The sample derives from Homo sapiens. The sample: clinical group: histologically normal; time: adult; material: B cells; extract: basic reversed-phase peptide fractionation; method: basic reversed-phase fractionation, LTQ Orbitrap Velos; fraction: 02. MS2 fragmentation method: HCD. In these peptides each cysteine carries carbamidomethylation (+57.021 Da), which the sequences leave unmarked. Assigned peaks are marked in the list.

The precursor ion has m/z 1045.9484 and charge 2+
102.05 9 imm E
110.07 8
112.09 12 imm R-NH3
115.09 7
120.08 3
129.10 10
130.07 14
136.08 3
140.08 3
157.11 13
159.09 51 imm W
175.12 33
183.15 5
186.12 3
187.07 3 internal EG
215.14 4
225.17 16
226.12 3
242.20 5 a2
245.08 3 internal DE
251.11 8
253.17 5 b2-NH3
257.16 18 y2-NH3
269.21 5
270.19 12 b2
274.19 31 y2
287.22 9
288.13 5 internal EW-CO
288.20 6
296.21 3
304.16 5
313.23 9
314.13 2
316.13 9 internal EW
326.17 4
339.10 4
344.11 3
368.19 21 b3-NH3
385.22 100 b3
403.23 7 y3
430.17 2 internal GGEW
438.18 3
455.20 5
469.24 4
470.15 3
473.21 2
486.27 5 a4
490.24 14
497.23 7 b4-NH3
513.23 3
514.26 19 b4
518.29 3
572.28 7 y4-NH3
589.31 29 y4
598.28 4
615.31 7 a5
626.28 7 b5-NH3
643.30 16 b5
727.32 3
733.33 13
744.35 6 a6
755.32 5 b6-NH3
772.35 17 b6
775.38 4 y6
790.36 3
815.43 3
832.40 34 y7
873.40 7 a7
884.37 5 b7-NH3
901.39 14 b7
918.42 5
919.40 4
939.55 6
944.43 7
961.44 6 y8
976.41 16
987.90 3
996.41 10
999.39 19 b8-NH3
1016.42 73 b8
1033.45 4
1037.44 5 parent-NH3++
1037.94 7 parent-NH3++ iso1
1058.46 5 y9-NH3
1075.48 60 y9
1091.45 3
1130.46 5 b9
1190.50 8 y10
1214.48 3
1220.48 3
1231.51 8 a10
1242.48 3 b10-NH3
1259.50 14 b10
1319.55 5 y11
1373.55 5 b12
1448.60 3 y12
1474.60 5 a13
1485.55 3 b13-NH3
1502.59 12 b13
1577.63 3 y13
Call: RLDEEEEDNEGGEWERV
Certainty: secure
PTMs: none | Calculated monoisotopic mass: 2089.8825 Da | Matched intensity: 70% | Organism: Homo sapiens | Neutral mass: 2089.882 Da | Residues the ladder does not order: R1-L2, R16-V17